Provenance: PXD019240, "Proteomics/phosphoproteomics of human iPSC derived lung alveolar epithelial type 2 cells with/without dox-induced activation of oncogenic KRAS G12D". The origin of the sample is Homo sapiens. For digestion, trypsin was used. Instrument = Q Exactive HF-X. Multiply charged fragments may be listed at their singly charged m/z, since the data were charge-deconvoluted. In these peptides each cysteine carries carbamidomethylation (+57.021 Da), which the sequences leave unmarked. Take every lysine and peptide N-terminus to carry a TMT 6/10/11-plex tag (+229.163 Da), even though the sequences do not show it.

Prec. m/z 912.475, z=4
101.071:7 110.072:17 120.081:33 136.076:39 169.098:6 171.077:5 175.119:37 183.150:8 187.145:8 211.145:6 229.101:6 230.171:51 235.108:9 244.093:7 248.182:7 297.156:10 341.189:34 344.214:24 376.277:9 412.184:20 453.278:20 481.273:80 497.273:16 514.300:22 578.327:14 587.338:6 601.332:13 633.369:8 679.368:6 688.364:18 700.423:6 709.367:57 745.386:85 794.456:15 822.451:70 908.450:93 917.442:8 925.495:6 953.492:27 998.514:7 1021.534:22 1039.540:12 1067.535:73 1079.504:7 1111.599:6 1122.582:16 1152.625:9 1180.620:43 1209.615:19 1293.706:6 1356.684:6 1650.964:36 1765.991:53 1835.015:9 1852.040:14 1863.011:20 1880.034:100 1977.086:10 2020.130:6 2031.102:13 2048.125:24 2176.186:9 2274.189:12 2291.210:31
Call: NHPMLMNLLKDNPAQDFSTLYGSSPLER
Confidence: very strong
PTMs: only the fixed ones | Molecular formula: C155[13C]8H258N40[15N]2O48S2 | Calculated monoisotopic mass: 3645.8689 Da | Matched intensity: 92% | Cleavages seen: 25 of 27 | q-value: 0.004 | Protein's organism: Homo sapiens
Fragment annotation:
101.071 7 Q immonium
110.072 17 H immonium
120.081 33 F immonium
136.076 39 Y immonium
169.098 6 internal PA
171.077 5 ?
175.119 37 y1
183.150 8 internal PL-CO
187.145 8 ?
211.145 6 internal PL
229.101 6 internal PM
230.171 51 intact tag
235.108 9 internal FS
244.093 7 internal QD
248.182 7 ?
297.156 10 internal PAQ
341.189 34 ?
344.214 24 b1
376.277 9 ?
412.184 20 internal PAQD
453.278 20 a2
481.273 80 b2
497.273 16 y4-NH3
514.300 22 y4
578.327 14 b3
587.338 6 internal KDN
601.332 13 y5
633.369 8 ?
679.368 6 ?
688.364 18 y6
700.423 6 internal LKDN
709.367 57 b4
745.386 85 y7
794.456 15 a5
822.451 70 b5
908.450 93 y8
917.442 8 ?
925.495 6 a6
953.492 27 b6
998.514 7 ?
1021.534 22 y9
1039.540 12 a7
1067.535 73 b7
1079.504 7 ?
1111.599 6 ?
1122.582 16 y10
1152.625 9 a8
1180.620 43 b8
1209.615 19 y11
1293.706 6 b9
1356.684 6 y12
1650.964 36 b10
1765.991 53 b11
1835.015 9 ?
1852.040 14 a12
1863.011 20 b12-NH3
1880.034 100 b12
1977.086 10 b13
2020.130 6 a14
2031.102 13 b14-NH3
2048.125 24 b14
2176.186 9 b15
2274.189 12 b16-NH3
2291.210 31 b16